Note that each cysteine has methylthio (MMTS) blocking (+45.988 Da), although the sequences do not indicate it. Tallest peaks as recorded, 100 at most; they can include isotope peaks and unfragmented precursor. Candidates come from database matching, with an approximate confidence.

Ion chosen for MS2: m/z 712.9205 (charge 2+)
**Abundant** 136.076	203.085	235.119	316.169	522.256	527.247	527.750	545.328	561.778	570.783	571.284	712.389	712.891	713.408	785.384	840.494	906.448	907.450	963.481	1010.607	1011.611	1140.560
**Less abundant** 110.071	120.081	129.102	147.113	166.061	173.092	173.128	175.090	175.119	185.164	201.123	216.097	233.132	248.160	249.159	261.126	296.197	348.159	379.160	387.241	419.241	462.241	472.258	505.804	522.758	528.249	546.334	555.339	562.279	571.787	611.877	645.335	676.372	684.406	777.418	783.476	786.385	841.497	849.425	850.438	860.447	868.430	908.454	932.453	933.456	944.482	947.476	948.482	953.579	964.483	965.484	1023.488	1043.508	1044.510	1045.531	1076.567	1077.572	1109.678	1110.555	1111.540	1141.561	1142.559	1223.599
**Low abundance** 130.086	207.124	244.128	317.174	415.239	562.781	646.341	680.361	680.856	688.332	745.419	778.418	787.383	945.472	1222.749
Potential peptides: {"MALVGLGVSHSILK": "99%"}
PTMs: none; Calculated mass: 1423.8221 Da; Precursor mass error: +3.0 ppm; Bond coverage: 8 of 13; Protein match: Cytochrome b-c1 complex subunit 2, mitochondrial (Uqcrc2, P32551); Position in protein: 217-230; Organism: Rattus norvegicus; Neutral mass: 1423.826 Da
Peak assignments: 110.071 (imm(H)); 129.102 (y_1-H2O); 130.086 (y_1-NH3); 147.113 (y_1); 175.090 (a_2); 203.085 (b_2); 244.128 (GVS internal); 316.169 (b_3); 317.174 (b_3 13C); 387.241 (a_4); 415.239 (b_4); 472.258 (b_5); 505.804 (y_10^2+); 555.339 (y_11^2+); 611.877 (y_12^2+); 684.406 (y_6); 783.476 (y_7); 840.494 (y_8); 841.497 (y_8 13C); 953.579 (y_9); 1010.607 (y_10); 1011.611 (y_10 13C); 1109.678 (y_11); 1222.749 (y_12)

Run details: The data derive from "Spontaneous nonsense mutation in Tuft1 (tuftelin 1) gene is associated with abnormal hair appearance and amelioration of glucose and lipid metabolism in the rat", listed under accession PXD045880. This one is from Rattus norvegicus. Conditions of this sample: strain: BXH6 recombinant inbred; material: liver; genotype: Tuft1 nonsense mutant. Digestion was done with trypsin. Instrument: Orbitrap Exploris 480, HCD.